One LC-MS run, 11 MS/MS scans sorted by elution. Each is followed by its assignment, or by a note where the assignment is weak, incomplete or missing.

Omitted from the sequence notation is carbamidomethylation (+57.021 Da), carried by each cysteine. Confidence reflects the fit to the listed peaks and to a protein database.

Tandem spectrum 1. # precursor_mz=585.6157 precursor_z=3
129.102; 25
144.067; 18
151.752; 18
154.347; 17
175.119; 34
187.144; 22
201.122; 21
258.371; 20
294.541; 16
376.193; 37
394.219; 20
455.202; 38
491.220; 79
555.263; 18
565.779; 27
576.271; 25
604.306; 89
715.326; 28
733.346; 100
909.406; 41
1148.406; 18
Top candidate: GAHKEVN(deam)GDIELDNSR
P(correct): 0.90
Also possible: none close
Formula: C71H115N23O29
Calculated monoisotopic mass: 1753.8231 Da
Order not fixed by the main ion series: G1-K4, E5-D9, N14-S15
Explained peaks:
y1	175.12
y3	376.19
b4	394.22
b9^2	455.20
y4	491.22
b11^2	576.27
y5	604.31
y6	733.35
b9	909.41

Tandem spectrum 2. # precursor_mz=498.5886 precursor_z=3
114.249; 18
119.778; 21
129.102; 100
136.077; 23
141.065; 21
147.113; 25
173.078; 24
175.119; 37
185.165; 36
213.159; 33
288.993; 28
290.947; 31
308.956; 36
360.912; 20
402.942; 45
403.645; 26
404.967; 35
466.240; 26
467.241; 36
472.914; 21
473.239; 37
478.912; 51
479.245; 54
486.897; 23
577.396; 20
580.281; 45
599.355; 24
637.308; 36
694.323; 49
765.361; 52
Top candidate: SGKLNVEAGGGGAYGR selected as M+1
P(correct): 0.90
Also possible: none close
Formula: C62H101N21O22
Calculated monoisotopic mass: 1491.7430 Da
Order not fixed by the main ion series: S1-V6, A13-G15
Explained peaks:
imm(Y)	136.08
y1	175.12
y4	466.24
y6	580.28
b6	599.36
y7	637.31
y8	694.32
y9	765.36

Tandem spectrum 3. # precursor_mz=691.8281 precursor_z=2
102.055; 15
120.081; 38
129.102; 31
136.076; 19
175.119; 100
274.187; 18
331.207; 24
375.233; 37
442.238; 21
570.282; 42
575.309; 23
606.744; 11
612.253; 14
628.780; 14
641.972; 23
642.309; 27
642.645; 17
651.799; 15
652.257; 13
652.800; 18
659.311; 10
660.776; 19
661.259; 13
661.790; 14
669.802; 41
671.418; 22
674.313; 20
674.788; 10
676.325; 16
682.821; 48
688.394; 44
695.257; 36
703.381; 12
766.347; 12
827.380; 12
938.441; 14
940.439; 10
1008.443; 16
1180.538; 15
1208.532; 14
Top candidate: GGEGGSIDLAETVR and a sodium ion in place of a proton (+21.982 Da), position not fixed by the fragments
P(correct): 0.40
Also possible: something unlisted - 0.60
Explained peaks:
imm(E)	102.06
y1	175.12
y2	274.19
y3	375.23
y5	575.31
parent-H2O^2	682.82
y6	688.39
b8	695.26
a13	1180.54
b13	1208.53

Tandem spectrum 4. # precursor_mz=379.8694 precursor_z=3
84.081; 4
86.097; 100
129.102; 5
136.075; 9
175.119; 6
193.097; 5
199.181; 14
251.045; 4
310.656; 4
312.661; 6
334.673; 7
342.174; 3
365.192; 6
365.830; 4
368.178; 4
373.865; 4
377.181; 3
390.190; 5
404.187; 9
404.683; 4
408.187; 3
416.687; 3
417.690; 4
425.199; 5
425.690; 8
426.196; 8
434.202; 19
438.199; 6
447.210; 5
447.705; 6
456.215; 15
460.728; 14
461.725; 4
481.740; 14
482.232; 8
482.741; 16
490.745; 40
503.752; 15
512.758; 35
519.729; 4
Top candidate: no reliable match

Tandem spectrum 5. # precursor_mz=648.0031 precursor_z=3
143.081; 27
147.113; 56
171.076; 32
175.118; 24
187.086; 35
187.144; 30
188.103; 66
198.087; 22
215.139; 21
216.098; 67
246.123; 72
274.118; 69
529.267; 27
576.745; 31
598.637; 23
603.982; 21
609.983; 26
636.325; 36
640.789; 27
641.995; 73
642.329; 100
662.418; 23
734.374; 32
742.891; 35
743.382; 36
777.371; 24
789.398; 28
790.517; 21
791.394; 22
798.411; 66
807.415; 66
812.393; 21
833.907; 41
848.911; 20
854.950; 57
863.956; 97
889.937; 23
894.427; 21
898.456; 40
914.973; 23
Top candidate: NTLEAIKDNDKIVFGVK and a calcium ion in place of two protons (+37.947 Da), position not fixed by the fragments
P(correct): 0.90
Also possible: none close
Explained peaks:
y1	147.11
internal TL-CO	187.14
a2	188.10
b2-H2O	198.09
internal TL	215.14
b2	216.10
b10^2	576.75
b11^2	640.79
parent-H2O^3	642.00
parent-NH3^3	642.33
y6	662.42
y13-NH3^2	734.37
y13^2	742.89
y7	790.52
y14-H2O^2	798.41
y14^2	807.42
b15^2	848.91
y15-H2O^2	854.95
y15^2	863.96
b16-NH3^2	889.94
b16^2	898.46

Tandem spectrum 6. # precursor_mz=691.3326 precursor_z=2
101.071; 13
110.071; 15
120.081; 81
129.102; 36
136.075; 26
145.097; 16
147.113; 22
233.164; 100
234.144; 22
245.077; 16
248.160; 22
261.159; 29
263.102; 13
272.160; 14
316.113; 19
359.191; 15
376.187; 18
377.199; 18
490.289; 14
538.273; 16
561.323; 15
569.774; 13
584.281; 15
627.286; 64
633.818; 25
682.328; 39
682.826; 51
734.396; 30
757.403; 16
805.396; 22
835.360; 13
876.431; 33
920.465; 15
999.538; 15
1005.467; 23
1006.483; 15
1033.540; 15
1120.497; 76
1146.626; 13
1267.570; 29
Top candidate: IFDEADEALETK selected as M+1
P(correct): 0.99
Also possible: none close
Formula: C60H93N13O24
Calculated monoisotopic mass: 1379.6456 Da
Order not fixed by the main ion series: D6-E7
Explained peaks:
imm(F)	120.08
y1-H2O	129.10
y1	147.11
a2	233.16
internal DE	245.08
y2	248.16
b2	261.16
internal FD	263.10
internal DEA	316.11
y3-H2O	359.19
b3	376.19
y3	377.20
y4	490.29
y5	561.32
y7	805.40
y8	876.43
y9	1005.47
y10	1120.50
y11	1267.57

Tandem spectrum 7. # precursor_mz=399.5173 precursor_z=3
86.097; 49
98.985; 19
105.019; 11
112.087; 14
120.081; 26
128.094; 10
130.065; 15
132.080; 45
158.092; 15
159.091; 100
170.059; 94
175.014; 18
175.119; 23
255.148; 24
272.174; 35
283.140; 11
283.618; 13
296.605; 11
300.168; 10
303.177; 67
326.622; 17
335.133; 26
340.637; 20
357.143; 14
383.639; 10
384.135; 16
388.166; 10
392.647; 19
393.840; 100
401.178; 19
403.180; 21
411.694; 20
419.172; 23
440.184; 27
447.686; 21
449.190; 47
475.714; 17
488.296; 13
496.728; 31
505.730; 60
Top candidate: WILDNVDGAR, carrying a calcium ion in place of two protons (+37.947 Da) at an undetermined site
P(correct): 0.90
Also possible: none close
Explained peaks:
imm(L/I)	86.10
imm(R-NH3)	112.09
y1-NH3	158.09
imm(W)	159.09
y1	175.12
a2	272.17
b2	300.17
y3	303.18
y7-H2O^2	383.64
y7-NH3^2	384.14
y7^2	392.65
parent-NH3^3	393.84
y4-NH3	401.18
y8-H2O^2	440.18
y8^2	449.19
y9-H2O^2	496.73
y9^2	505.73

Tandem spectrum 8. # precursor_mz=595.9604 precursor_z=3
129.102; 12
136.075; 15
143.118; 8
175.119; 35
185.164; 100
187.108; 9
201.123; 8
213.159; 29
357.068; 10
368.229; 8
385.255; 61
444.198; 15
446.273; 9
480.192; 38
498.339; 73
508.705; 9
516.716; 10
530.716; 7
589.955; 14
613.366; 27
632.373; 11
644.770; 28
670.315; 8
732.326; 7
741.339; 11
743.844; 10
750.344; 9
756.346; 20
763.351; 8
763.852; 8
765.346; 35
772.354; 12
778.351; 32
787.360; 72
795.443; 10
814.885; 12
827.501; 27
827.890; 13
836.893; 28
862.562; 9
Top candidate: IVSFGASSGDTIDIPLR + a calcium ion in place of two protons (+37.947 Da) (site open)
P(correct): 0.90
Also possible: none close
Explained peaks:
y1	175.12
a2	185.16
internal VS	187.11
b2	213.16
y3-NH3	368.23
y3	385.26
y4	498.34
parent-H2O^3	589.96
y5	613.37
y13^2	670.32
y14^2	743.84
y15-H2O^2	778.35
y15^2	787.36
y7	827.50
y16-H2O^2	827.89
y16^2	836.89

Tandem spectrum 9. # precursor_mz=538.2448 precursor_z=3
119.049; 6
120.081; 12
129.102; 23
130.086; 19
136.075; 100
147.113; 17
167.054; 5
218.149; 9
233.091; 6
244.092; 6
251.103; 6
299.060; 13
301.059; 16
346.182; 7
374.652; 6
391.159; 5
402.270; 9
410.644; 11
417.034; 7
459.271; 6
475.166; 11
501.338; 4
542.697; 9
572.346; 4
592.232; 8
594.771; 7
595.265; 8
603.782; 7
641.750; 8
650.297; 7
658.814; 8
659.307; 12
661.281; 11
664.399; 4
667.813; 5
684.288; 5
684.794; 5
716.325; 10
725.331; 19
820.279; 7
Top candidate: YDQFIDEYVALAK and a calcium ion in place of two protons (+37.947 Da), position not fixed by the fragments
P(correct): 0.90
Also possible: none close
Explained peaks:
imm(F)	120.08
y1-H2O	129.10
y1-NH3	130.09
imm(Y)	136.08
y1	147.11
y2	218.15
internal DQ	244.09
a2	251.10
internal DQF	391.16
y4	402.27
y5	501.34
y10^2	603.78
y11-H2O^2	658.81
y11-NH3^2	659.31
y6	664.40
y11^2	667.81
y12-H2O^2	716.33
y12^2	725.33
b6	820.28

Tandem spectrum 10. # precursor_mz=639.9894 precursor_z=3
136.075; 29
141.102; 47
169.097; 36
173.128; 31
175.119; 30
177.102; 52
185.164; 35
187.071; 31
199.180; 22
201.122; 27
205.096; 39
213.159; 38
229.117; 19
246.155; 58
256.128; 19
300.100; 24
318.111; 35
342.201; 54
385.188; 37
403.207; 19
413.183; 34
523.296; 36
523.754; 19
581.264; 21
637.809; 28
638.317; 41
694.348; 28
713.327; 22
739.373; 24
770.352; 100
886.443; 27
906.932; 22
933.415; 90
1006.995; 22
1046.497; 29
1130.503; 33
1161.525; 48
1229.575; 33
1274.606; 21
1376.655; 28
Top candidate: EGMLVLLDLYGTNHDAR selected as M+1
P(correct): 0.99
Also possible: none close
Formula: C83H133N23O27S
Calculated monoisotopic mass: 1915.9462 Da
Order not fixed by the main ion series: E1-G2, L4-V5, T12-D15
Explained peaks:
imm(Y)	136.08
y1	175.12
internal LV-CO	185.16
b2	187.07
internal LD-CO	201.12
internal LV	213.16
internal LD	229.12
y2	246.16
b3-H2O	300.10
b3	318.11
internal LLD	342.20
b4-H2O	413.18
y9^2	523.75
y10^2	581.26
y11^2	637.81
y12^2	694.35
y6	713.33
y7	770.35
y8	933.42
y9	1046.50
y10	1161.53
y11	1274.61

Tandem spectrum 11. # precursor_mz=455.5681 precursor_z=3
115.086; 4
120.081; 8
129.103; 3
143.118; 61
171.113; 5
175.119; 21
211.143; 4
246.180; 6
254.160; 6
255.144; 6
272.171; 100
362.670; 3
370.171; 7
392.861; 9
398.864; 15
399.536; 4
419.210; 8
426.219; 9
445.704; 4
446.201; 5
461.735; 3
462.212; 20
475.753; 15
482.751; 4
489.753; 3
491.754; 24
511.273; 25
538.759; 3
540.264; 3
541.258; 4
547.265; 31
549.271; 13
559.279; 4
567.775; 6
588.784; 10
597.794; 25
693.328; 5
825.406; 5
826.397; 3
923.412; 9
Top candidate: GLPDALFIIDPR + a calcium ion in place of two protons (+37.947 Da) (site open)
P(correct): 0.40
Also possible: something unlisted - 0.60
Explained peaks:
imm(F)	120.08
a2	143.12
b2	171.11
y1	175.12
internal LP	211.14
y2-H2O	254.16
y2-NH3	255.14
y2	272.17
y10^3	398.86
y8-H2O^2	482.75
y8^2	491.75
y9-H2O^2	540.26
y9^2	549.27
y10-H2O^2	588.78
y10^2	597.79

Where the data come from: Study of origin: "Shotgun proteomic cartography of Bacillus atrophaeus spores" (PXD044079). The sample was sourced from Bacillus atrophaeus ATCC 9372. Experimental condition: strain: ATCC 9372; material: spores; extract: SDS-PAGE single band, trypsin digest. Digest: trypsin. Instrument | Q Exactive HF.